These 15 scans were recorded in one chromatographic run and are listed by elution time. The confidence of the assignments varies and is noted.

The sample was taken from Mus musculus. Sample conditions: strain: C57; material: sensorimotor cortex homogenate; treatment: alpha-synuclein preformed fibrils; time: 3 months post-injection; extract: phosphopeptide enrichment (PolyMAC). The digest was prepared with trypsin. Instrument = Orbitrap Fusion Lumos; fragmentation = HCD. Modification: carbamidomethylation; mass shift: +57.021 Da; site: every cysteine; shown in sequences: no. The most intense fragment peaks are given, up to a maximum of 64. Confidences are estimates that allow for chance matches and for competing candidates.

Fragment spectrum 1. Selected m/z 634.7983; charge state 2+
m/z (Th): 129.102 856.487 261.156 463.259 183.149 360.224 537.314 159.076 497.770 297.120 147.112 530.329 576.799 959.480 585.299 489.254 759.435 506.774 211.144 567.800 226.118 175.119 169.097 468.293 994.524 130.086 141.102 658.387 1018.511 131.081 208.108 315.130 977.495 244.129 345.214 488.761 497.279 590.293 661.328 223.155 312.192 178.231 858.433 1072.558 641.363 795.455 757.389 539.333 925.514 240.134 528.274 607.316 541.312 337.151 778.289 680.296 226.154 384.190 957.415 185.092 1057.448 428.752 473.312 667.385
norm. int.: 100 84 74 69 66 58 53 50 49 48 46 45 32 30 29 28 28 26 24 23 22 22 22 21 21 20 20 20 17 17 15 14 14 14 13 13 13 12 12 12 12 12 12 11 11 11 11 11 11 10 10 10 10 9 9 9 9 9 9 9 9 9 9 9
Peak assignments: 147.112 y1+ +K, 261.156 y2+ +N, 360.224 y3+ +V, 473.312 y4+ +I, 530.329 y5+ +G, 658.387 y6+ +Q, 759.435 y7+ +T, 856.487 y8+ +P, 428.752 y8++, 159.076 b2+ +TG, 129.102 y1-H2O+, 130.086 y1-NH3+, 244.129 y2-NH3+, 641.363 y6-NH3+, 925.514 y9-H3PO4+, 463.259 y9-H3PO4++, 506.774 y10-H3PO4++, 315.130 b4-H3PO4+, 131.081 a2+, 384.190 PTQG internal
Top hit: TGSS(ph)PTQGIVNK 0.95
Mods: phosphorylation on S4 | Molecular formula: C49H86N15O22P

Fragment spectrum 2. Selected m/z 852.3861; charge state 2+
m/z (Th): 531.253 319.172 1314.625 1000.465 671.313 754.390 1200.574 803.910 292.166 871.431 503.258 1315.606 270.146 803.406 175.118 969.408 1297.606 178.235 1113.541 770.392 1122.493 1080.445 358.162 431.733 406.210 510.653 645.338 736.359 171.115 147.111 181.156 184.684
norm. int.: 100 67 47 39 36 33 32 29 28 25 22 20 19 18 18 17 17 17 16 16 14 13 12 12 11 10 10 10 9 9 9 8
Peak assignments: 175.118 y1+ +R, 319.172 y3+ +SG, 531.253 y5+ +PD, 969.408 y9+, 292.166 b2+ +YK, 406.210 b3+ +N, 671.313 y7-H3PO4+, 871.431 y9-H3PO4+, 1000.465 y10-H3PO4+, 1080.445 y10-H2O+, 1314.625 y13-H3PO4+, 803.406 prec-H3PO4++, 803.910 prec-H3PO4++ isotope
Top hit: YKNSLETVGT(ph)PDSGR 0.99
Mods: phosphorylation on T10 | Molecular formula: C68H111N20O29P

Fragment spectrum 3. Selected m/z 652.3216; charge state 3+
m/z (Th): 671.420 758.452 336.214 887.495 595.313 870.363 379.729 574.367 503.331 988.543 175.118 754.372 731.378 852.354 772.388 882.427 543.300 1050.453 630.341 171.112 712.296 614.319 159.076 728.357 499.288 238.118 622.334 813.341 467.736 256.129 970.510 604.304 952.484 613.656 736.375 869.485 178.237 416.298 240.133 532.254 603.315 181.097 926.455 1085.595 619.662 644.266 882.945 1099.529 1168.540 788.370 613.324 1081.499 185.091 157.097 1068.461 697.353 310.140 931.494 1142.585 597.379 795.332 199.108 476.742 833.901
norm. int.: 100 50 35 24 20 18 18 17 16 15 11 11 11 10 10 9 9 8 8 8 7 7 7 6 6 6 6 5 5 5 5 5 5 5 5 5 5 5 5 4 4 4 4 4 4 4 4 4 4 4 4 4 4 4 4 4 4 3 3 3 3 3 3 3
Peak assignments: 175.118 y1+ +R, 416.298 y3+ +LK, 503.331 y4+ +S, 574.367 y5+ +A, 671.420 y6+ +P, 336.214 y6++, 758.452 y7+ +S, 379.729 y7++, 887.495 y8+ +E, 988.543 y9+ +T, 1085.595 y10+ +P, 543.300 y10++, 622.334 y12++ +TG, 712.296 b6+, 813.341 b7+ +T, 870.363 b8+ +G, 1068.461 b10+ +PT, 869.485 y8-H2O+, 199.108 b2-NH3+, 499.288 b5-H3PO4+, 614.319 b6-H3PO4+, 795.332 b7-H2O+, 772.388 b8-H3PO4+, 852.354 b8-H2O+, 1050.453 b10-H2O+, 1099.529 b11-H3PO4+, 619.662 prec-H3PO4+++, 157.097 SP-CO internal, 159.076 TG internal, 185.091 SP internal, 238.118 TGP-H2O internal, 256.129 TGP internal
Top hit: KSTS(ph)IDTGPTESPASLKR 0.50 or KS(ph)TSIDTGPTESPASLKR 0.25 or KST(ph)SIDTGPTESPASLKR 0.20

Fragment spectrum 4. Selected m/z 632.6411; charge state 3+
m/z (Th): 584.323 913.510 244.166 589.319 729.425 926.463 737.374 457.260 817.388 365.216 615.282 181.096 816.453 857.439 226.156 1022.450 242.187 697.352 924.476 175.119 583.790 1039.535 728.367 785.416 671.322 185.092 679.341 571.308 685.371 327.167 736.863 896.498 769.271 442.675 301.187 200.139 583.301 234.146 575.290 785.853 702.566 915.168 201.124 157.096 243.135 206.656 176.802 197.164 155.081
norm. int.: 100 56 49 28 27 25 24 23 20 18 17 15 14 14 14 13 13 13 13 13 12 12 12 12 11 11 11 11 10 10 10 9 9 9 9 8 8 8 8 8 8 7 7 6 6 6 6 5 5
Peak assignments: 729.425 y6+, 365.216 y6++, 816.453 y7+ +S, 913.510 y8+ +P, 457.260 y8++, 442.675 b8++, 896.498 y8-NH3+, 769.271 b7-H2O+, 583.790 b12-H3PO4++
Top hit: TSSKESS(ph)PVPSPTLDRK 0.25 or T(ph)SSKESSPVPSPTLDRK 0.25 or TS(ph)SKESSPVPSPTLDRK 0.20 or TSS(ph)KESSPVPSPTLDRK 0.15

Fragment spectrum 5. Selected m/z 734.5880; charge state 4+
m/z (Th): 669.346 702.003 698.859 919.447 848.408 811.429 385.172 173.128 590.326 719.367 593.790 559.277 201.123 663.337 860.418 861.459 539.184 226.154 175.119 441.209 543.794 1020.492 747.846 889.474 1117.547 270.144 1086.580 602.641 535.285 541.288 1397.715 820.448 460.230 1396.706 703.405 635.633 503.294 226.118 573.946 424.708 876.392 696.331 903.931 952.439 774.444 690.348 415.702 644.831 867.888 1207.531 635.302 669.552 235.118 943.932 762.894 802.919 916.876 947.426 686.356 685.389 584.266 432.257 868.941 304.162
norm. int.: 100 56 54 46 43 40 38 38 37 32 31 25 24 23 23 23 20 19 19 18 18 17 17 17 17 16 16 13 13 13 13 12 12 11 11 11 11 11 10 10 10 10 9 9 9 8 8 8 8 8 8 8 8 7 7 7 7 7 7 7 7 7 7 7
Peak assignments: 703.405 y6+, 774.444 y7+ +A, 861.459 y8+ +S, 1086.580 y10+ +PQ, 543.794 y10++, 539.184 b4+, 685.389 y6-H2O+, 535.285 y10-NH3++, 441.209 b4-H3PO4+, 876.392 b16-H3PO4++, 916.876 b16-NH3++
Top hit: KQS(ph)DPHSMDRDGQTVSPQSATNLEVK 0.35 or KQSDPHSMDRDGQTVS(ph)PQSATNLEVK 0.15

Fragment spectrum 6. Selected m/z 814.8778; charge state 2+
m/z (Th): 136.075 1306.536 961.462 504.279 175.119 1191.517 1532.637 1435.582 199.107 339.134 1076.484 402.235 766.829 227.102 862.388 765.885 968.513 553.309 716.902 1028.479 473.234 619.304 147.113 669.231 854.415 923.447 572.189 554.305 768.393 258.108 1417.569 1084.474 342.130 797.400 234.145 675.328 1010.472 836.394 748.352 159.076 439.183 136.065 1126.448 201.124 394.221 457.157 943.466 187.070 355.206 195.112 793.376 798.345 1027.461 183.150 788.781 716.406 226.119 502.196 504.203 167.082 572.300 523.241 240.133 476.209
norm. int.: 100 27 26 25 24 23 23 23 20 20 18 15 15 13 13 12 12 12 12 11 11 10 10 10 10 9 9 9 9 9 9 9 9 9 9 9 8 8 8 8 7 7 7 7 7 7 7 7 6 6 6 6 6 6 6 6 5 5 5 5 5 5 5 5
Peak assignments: 147.113 y1+ +K, 234.145 y2+ +S, 402.235 y4+ +PA, 1084.474 y10+, 187.070 b2+ +AD, 258.108 b3+ +A, 572.300 y6-H3PO4+, 1306.536 b13-H2O+, 159.076 a2+, 765.885 prec-H3PO4++
Top hit: ADASSLTVDVTS(ph)PASK 0.65 or ADASSLTVDVT(ph)SPASK 0.15 or ADASSLT(ph)VDVTSPASK 0.05

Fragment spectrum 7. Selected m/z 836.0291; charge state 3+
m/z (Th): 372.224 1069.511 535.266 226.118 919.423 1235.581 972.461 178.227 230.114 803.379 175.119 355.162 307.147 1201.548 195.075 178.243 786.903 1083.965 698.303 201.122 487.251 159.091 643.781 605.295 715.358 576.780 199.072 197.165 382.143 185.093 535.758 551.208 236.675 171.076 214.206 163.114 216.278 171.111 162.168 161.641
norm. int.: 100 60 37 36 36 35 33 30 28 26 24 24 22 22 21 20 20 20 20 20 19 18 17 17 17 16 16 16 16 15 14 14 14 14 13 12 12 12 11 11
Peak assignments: 372.224 y3+ +PQK, 487.251 y4+ +D, 715.358 y6+ +VE, 972.461 y9+ +GAE, 1069.511 y10+ +P, 535.266 y10++, 230.114 b2+ +TQ, 576.780 y11-H3PO4++, 803.379 prec-H3PO4+++, 226.118 PGA internal, 355.162 PGAE internal
Top hit: TQDQQEYYVTT(ph)PGAEVEDPQK 0.50 or TQDQQEY(ph)YVTTPGAEVEDPQK 0.15 or TQDQQEYY(ph)VTTPGAEVEDPQK 0.15 or TQDQQEYYVT(ph)TPGAEVEDPQK 0.10

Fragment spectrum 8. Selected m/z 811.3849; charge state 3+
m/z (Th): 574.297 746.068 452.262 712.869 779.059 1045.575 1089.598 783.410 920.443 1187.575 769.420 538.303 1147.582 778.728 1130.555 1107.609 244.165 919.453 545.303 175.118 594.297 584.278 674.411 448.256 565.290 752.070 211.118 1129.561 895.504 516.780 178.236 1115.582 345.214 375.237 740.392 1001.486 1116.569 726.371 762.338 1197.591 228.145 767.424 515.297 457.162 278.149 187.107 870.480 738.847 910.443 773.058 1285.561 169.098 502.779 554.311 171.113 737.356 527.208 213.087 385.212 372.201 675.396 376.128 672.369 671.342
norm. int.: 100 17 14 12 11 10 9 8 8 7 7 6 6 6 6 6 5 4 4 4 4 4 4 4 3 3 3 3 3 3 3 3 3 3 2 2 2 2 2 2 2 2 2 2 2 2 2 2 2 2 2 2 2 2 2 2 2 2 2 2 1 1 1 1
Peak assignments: 175.118 y1+ +R, 375.237 y3+ +LS, 910.443 y8+, 1285.561 y11+ +PPT(ph), 228.145 b2+ +AR, 452.262 b8++, 516.780 b9++ +E, 1147.582 b10+ +D, 574.297 b10++, 671.342 b12++ +PP, 515.297 y5-H3PO4+, 1187.575 y11-H3PO4+, 594.297 y11-H3PO4++, 211.118 b2-NH3+, 674.411 b6-NH3+, 1129.561 b10-H2O+, 1130.555 b10-NH3+, 565.290 b10-H2O++, 712.869 b13-H3PO4++, 778.728 prec-H3PO4+++, 213.087 PD internal, 376.128 PPT(ph) internal, 779.059 prec-H3PO4+++ isotope
Top hit: ARPRPLPDEDPPT(ph)PSIAS(ph)LSR 0.70 or ARPRPLPDEDPPT(ph)PSIASLS(ph)R 0.10 or ARPRPLPDEDPPT(ph)PS(ph)IASLSR 0.10

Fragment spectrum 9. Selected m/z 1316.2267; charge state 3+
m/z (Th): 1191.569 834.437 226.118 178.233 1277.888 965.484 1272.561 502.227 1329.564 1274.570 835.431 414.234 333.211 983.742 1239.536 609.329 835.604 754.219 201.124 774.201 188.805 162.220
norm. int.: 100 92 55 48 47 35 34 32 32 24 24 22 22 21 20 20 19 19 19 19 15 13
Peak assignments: 333.211 y3+ +SVK, 609.329 y5+ +FE, 834.437 y7+ +PQ, 965.484 y8+ +M, 1191.569 y10+ +PE, 1277.888 y35+++, 414.234 b4+, 1329.564 b26-H3PO4++, 201.124 a2+, 226.118 PQ internal, 502.227 PQFE internal
Top hit: DLKGPSSQEDESGGLEDS(ph)PDRGACSTPEMPQFESVK 0.20 or DLKGPSSQEDESGGLEDSPDRGACST(ph)PEMPQFESVK 0.15 or DLKGPS(ph)SQEDESGGLEDSPDRGACSTPEMPQFESVK 0.05 or DLKGPSS(ph)QEDESGGLEDSPDRGACSTPEMPQFESVK 0.05

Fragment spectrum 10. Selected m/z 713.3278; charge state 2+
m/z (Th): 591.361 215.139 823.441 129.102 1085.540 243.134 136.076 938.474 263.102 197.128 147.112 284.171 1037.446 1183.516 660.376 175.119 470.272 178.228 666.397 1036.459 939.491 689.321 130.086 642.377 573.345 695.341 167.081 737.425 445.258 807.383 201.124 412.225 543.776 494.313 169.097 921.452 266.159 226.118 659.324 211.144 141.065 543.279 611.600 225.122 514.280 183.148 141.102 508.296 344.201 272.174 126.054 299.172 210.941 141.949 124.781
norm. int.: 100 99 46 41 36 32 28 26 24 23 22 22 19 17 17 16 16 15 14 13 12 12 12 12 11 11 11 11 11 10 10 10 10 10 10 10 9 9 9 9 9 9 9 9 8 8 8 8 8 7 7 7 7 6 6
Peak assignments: 147.112 y1+ +K, 284.171 y2+ +H, 494.313 y4+ +PL, 591.361 y5+ +P, 1036.459 y8+ +DYS(ph), 1183.516 y9+ +F, 243.134 b2+ +EL, 129.102 y1-H2O+, 130.086 y1-NH3+, 266.159 y2-H2O+, 660.376 y6-H3PO4+, 823.441 y7-H3PO4+, 412.225 y7-H3PO4++, 938.474 y8-H3PO4+, 1085.540 y9-H3PO4+, 543.279 y9-H3PO4++, 225.122 b2-H2O+, 215.139 a2+, 183.148 PL-CO internal, 211.144 PL internal, 263.102 FD internal, 445.258 PPLH internal, 136.076 Y immonium, 543.776 y9-H3PO4++ isotope
Top hit: ELFDYS(ph)PPLHK 0.99
Mods: phosphorylation on S6 | Molecular formula: C64H93N14O21P

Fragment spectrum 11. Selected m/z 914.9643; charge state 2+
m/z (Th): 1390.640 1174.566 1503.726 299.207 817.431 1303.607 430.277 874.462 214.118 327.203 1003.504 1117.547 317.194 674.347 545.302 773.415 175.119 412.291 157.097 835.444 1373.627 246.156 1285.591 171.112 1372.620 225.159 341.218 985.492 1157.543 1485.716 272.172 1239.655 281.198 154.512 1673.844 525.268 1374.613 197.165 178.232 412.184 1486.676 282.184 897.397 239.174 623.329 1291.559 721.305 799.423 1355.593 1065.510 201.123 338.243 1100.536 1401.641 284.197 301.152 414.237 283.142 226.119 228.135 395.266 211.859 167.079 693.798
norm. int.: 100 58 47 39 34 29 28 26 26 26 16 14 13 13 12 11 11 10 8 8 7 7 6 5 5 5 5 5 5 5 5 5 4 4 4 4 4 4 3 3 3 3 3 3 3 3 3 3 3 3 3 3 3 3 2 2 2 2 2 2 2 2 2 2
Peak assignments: 175.119 y1+ +R, 272.172 y2+ +P, 835.444 y7+, 171.112 b2+ +AV, 327.203 b4+ +VG, 414.237 b5+ +S, 1373.627 b13+, 817.431 y7-H2O+, 299.207 a4+
Top hit: AVVGSYTTTNVS(ph)LIAPR 0.75 or AVVGSY(ph)TTTNVSLIAPR 0.10
Probably mixed in: GVGIISEGNETVEDIAAR [z=2] - 157.097 b2+, 214.118 b3+, 246.156 y2+, 317.194 y3+, 430.277 y4+, 545.302 y5+, 674.347 y6+, 773.415 y7+, 874.462 y8+, 1003.504 y9+, 1117.547 y10+, 1174.566 y11+, 1303.607 y12+, 1390.640 y13+, 1503.726 y14+, 1673.844 y16+

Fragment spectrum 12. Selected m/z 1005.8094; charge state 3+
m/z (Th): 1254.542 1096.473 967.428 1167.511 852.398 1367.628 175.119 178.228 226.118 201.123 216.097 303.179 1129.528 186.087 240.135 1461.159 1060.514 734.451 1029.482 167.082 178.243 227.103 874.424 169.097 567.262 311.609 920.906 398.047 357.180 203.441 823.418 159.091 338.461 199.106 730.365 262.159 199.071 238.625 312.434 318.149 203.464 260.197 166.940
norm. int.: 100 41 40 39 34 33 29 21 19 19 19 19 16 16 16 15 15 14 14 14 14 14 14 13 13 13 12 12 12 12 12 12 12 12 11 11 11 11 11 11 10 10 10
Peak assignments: 175.119 y1+ +R, 303.179 y2+ +Q, 852.398 y6+, 967.428 y7+ +D, 1096.473 y8+ +E, 1167.511 y9+ +A, 1254.542 y10+ +S, 1367.628 y11+ +I, 186.087 b2+ +AN, 823.418 b7-H2O+, 201.123 IS internal, 216.097 QS internal, 159.091 W immonium
Top hit: ANKVNWQSYLQGQMISAEDCEFIQR 0.90
Mods: only the fixed ones | Molecular formula: C130H199N37O42S2

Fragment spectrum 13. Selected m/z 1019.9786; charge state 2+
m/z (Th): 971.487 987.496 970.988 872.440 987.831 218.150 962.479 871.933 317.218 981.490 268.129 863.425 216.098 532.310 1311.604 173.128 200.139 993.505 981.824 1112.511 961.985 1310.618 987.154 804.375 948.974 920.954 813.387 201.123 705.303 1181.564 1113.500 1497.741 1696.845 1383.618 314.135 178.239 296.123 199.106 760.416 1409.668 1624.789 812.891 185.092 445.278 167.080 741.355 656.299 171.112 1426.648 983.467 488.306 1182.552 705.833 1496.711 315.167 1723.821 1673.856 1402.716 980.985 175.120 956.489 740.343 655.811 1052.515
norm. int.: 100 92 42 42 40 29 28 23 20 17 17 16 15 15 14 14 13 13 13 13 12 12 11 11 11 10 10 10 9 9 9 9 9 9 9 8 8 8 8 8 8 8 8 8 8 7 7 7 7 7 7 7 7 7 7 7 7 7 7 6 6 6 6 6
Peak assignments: 218.150 y2+ +AK, 317.218 y3+ +V, 445.278 y4+ +Q, 532.310 y5+ +S, 760.416 y7+ +EV, 1673.856 y14+, 199.106 b2+ +TP, 200.139 y2-H2O+, 201.123 y2-NH3+, 872.440 y8-NH3+, 871.933 y15-H3PO4++, 268.129 b3-H3PO4+, 1052.515 b9-H3PO4+, 1181.564 b10-H3PO4+, 1310.618 b11-H3PO4+, 655.811 b11-H3PO4++, 1409.668 b12-H3PO4+, 1496.711 b13-H3PO4+, 1624.789 b14-H3PO4+, 812.891 b14-H3PO4++, 1723.821 b15-H3PO4+, 171.112 a2+, 970.988 prec-H3PO4++, 315.167 VSQ internal, 813.387 b14-H3PO4++ isotope
Top hit: TPS(ph)EAERWLEEVSQVAK 0.90 or T(ph)PSEAERWLEEVSQVAK 0.05
Mods: phosphorylation on S3 | Molecular formula: C85H136N23O33P

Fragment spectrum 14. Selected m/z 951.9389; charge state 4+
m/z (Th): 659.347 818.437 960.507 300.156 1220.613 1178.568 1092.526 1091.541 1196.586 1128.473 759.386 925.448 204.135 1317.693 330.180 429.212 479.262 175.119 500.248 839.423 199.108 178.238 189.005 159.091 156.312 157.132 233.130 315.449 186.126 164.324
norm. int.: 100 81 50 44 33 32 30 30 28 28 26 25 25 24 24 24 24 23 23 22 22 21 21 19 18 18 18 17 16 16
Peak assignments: 204.135 y2+ +GK, 479.262 y4+ +FQ, 818.437 y7+ +PEL, 960.507 y9+ +AA, 1220.613 y11+ +PY, 1317.693 y12+ +P, 659.347 y12++, 300.156 b3+ +IAD, 186.126 y2-H2O+, 429.212 b4-H2O+, 157.132 a2+, 500.248 PPYAA internal
Top hit: IADFGFSNEFTVGNKLDTFCGS(ph)PPYAAPELFQGK 0.30 or IADFGFS(ph)NEFTVGNKLDTFCGSPPYAAPELFQGK 0.15 or IADFGFSNEFT(ph)VGNKLDTFCGSPPYAAPELFQGK 0.10 or IADFGFSNEFTVGNKLDT(ph)FCGSPPYAAPELFQGK 0.05

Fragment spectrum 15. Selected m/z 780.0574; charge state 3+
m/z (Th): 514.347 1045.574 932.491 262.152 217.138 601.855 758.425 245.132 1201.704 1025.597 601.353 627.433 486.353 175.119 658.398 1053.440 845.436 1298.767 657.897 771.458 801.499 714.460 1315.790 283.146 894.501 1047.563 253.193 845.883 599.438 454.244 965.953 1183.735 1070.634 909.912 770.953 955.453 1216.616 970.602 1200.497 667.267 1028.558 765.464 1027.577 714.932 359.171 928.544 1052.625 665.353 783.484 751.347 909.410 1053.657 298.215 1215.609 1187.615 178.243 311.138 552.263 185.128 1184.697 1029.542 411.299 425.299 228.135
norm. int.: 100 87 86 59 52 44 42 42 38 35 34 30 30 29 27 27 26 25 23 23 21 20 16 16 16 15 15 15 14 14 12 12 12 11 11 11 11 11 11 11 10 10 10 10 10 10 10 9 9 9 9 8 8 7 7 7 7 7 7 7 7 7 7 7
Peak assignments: 928.544 y8+, 1025.597 y9+ +P, 359.171 b3+ +RDS, 1053.440 b9+, 1200.497 b10+ +F, 454.244 b4-H2O+, 955.453 b9-H3PO4+, 1215.609 b11-H3PO4+, 1216.616 b11-H3PO4+ isotope
Top hit: RDSLDLAS(ph)DFLPPIKETDLL 0.80 or RDS(ph)LDLASDFLPPIKETDLL 0.10